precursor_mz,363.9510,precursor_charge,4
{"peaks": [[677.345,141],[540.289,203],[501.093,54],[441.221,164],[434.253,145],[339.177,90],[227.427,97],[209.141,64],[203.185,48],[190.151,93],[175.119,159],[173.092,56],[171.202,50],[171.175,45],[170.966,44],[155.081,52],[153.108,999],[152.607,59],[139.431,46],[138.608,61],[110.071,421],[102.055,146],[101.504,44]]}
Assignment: [+304.2054]-EATGLHVHER
Est. probability: 99%
Modifications: an iTRAQ 8-plex tag on the N-terminus; Molecular formula: C55[13C]7H101N20[15N]O19; Matched intensity: 48%; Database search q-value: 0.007
Marked peaks: imm(H) = 110.071, y4+ = 540.289, y3+ = 441.221, y1+ = 175.119, imm(E) = 102.055, b1+ = 434.253, y5+ = 677.345, y5++ = 339.177, int(AT) = 173.092, int(AT-H2O) = 155.081

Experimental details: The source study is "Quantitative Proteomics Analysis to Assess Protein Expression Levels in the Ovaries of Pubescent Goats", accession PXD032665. Taxonomy: Capra hircus. Recorded for this sample: strain: Anhui white goat; material: ovary; itraq mix: prepubertal and pubertal ovaries. The protease used was trypsin. Instrument | Q Exactive HF.